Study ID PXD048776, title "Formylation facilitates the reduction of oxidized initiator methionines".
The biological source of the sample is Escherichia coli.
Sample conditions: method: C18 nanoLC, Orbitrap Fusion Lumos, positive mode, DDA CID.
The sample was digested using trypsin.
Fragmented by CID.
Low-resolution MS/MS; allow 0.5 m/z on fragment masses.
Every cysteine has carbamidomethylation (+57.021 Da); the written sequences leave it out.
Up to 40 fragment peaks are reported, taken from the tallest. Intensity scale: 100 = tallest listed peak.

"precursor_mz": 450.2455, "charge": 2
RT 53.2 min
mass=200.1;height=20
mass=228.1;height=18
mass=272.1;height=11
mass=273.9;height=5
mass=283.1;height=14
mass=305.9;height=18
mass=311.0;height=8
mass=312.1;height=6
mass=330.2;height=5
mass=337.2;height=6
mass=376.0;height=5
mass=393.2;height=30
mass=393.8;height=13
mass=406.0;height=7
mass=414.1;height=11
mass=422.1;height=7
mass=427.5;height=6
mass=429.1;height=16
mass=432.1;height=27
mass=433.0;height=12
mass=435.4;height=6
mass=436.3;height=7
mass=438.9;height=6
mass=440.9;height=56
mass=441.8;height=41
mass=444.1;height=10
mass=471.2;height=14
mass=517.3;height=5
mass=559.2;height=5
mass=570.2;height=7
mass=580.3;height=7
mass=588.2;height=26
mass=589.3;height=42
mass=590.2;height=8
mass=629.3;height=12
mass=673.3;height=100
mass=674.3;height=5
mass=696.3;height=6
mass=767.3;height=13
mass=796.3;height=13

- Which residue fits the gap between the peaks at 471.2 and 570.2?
  The peaks are 99.0 apart, matching valine (V) with residue mass 99.1.

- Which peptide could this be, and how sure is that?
  TVEVGPLAN
Confidence: 99%

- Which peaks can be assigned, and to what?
  precursor-H2O(2+) at 440.9 | b4 at 429.1 | y5 at 471.2 | b8 at 767.3 | y4 at 414.1 | y6 at 570.2 | b7 at 696.3 | b3 at 330.2

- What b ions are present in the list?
  b3, b4, b7 and b8.